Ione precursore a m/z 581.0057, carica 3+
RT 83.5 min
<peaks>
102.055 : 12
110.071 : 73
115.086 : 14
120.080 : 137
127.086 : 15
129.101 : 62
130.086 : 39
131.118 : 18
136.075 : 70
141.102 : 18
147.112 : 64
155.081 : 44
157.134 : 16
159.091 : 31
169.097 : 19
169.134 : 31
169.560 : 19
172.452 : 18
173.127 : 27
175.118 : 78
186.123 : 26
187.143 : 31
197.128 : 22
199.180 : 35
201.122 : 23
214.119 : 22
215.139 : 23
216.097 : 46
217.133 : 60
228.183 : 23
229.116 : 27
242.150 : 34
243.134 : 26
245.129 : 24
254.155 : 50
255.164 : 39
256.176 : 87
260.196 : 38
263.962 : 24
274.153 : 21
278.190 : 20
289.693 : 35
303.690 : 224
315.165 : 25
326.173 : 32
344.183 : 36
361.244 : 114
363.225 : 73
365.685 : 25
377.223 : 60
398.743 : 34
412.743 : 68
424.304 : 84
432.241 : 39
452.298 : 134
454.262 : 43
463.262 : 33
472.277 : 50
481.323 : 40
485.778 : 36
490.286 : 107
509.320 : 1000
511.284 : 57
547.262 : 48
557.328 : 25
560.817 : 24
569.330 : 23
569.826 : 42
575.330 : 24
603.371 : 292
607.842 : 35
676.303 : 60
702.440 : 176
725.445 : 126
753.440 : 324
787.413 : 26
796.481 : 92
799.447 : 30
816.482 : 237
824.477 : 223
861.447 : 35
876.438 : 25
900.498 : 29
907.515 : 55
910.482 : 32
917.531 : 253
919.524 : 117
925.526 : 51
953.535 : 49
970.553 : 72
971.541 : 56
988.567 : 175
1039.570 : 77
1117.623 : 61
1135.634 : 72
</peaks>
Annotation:
147.112  y1 +K
260.196  y2 +L
361.244  y3 +T
490.286  y4 +E
603.371  y5 +L
702.440  y6 +V
816.482  y7 +N
917.531  y8 +T
988.567  y9 +A
1135.634  y10 +F
256.176  b2 +RV
452.298  b4 +PV
509.320  b5 +G
255.164  b5(2+)
303.690  b6(2+) +P
753.440  b7 +F
377.223  b7(2+)
824.477  b8 +A
412.743  b8(2+)
925.526  b9 +T
463.262  b9(2+)
1039.570  b10 +N
569.826  b11(2+) +V
129.101  y1-18
130.086  y1-17
472.277  y4-18
900.498  y8-17
970.553  y9-18
971.541  y9-17
485.778  y9-18(2+)
1117.623  y10-18
607.842  y11-18(2+)
120.080  b2-17(2+)
907.515  b9-18
454.262  b9-18(2+)
511.284  b10-18(2+)
560.817  b11-18(2+)
228.183  a2
424.304  a4
481.323  a5
725.445  a7
796.481  a8
575.330  p-17(3+)
127.086  int. GP-28
155.081  int. GP
169.134  int. VP-28
186.123  int. NV-28
187.143  int. TL-28
197.128  int. VP
214.119  int. NV
215.139  int. TL
216.097  int. TN
217.133  int. PF-28
243.134  int. LE
245.129  int. PF
315.165  int. TNV
326.173  int. LET-18
344.183  int. LET
102.055  Imm-E
Leading candidate: RVPVGPFATNVLETLK, probability 99%
Modifications: none
Formula: C80H133N21O22
Theoretical neutral mass: 1739.9934 Da
Error: +1.1 ppm
Intensity explained: 81%
Bonds covered: 13 of 15
Organism: Toxoplasma gondii
Neutral mass: 1739.995 Da

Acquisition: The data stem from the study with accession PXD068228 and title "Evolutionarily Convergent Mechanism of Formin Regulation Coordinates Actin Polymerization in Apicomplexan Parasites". The sample under study is from Toxoplasma gondii ME49. The sample: strain: ME49; extract: in-gel tryptic digest. The proteins had been digested by trypsin. Data acquired on Orbitrap Eclipse.